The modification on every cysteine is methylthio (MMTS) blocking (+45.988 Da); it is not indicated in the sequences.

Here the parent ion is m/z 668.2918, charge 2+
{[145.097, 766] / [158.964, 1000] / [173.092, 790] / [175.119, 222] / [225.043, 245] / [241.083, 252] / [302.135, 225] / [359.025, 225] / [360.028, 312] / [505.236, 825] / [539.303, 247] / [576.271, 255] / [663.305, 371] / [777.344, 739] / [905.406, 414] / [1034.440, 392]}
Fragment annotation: 145.10 is a2; 173.09 is b2; 175.12 is y1; 302.14 is b3; 505.24 is y4; 576.27 is y5; 663.31 is y6; 777.34 is y7; 905.41 is y8; 1034.44 is y9
Peptide call: TAEEQNSASNER (near certain)
Mods: none | Elemental formula: C50H82N18O25 | Precursor mass error: -0.6 ppm | Bond coverage: 8 of 11 | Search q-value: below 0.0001 | Protein: Vacuolar protein sorting-associated protein 21 (VPS21, P36017) | Residues: 175-186 | Residues whose order the peaks leave open: T1-A2, S9-E11

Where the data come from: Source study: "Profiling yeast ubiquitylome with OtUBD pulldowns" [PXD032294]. Organism: Saccharomyces cerevisiae. The protease here was trypsin. Spectrometer: Q Exactive.